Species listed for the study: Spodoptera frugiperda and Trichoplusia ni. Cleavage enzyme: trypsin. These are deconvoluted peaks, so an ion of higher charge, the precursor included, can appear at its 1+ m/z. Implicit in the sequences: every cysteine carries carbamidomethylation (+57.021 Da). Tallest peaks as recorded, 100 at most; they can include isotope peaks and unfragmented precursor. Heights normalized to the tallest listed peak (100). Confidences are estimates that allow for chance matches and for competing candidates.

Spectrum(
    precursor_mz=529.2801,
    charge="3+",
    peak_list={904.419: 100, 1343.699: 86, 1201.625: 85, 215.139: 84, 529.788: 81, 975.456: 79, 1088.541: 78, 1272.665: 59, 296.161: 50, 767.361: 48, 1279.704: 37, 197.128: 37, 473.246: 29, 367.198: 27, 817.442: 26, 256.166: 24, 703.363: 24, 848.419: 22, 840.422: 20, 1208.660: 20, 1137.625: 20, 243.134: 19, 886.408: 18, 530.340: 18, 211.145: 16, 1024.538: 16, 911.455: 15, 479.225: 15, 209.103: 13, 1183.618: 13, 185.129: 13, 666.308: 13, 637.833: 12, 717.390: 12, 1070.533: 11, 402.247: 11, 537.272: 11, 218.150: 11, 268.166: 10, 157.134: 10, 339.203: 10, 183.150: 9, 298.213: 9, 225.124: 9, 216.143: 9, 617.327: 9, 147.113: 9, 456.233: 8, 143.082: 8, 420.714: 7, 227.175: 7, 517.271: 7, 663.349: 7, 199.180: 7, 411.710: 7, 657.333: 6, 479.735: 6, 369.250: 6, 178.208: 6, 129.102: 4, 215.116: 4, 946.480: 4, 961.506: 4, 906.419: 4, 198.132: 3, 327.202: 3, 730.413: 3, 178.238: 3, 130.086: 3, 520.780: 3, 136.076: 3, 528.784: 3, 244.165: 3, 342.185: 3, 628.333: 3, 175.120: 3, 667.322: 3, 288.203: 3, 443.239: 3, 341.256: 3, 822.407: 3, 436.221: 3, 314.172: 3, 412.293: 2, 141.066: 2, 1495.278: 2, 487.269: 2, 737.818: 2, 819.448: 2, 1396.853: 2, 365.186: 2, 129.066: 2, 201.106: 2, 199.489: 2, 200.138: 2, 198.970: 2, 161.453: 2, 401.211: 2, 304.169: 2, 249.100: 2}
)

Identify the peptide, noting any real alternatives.
1. ELAALLAHTETAM[Oxidation]AK [99%]

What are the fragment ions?
147.113 y(1), 218.150 y(2), 365.186 y(3), 436.221 y(4), 537.272 y(5), 666.308 y(6), 767.361 y(7), 904.419 y(8), 975.456 y(9), 1088.541 y(10), 1201.625 y(11), 1272.665 y(12), 1343.699 y(13), 243.134 b(2), 314.172 b(3), 129.102 y(1)-H2O, 130.086 y(1)-NH3, 200.138 y(2)-H2O, 703.363 y(7)-CH4SO, 840.422 y(8)-CH4SO, 886.408 y(8)-H2O, 911.455 y(9)-CH4SO, 479.225 y(9)-H2O²⁺, 1024.538 y(10)-CH4SO, 1070.533 y(10)-H2O, 1137.625 y(11)-CH4SO, 1183.618 y(11)-H2O, 1208.660 y(12)-CH4SO, 1279.704 y(13)-CH4SO, 663.349 y(13)-H2O²⁺, 225.124 b(2)-H2O, 296.161 b(3)-H2O, 367.198 b(4)-H2O, 215.139 a(2), 143.082 int(AA), 157.134 int(LA-CO), 185.129 int(LA), 199.180 int(LL-CO), 209.103 int(AH), 227.175 int(LL), 256.166 int(LAA), 298.213 int(ALL), 369.250 int(LAAL), 216.143 a(2) M+1

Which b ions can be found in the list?
b2 and b3.

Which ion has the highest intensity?
The m/z 904.419 peak is y(8), meaning the last 8 residues (HTETAMAK), charge 1+.

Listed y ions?
y1, y2, y3, y4, y5, y6, y7, y8, y9, y10, y11, y12 and y13.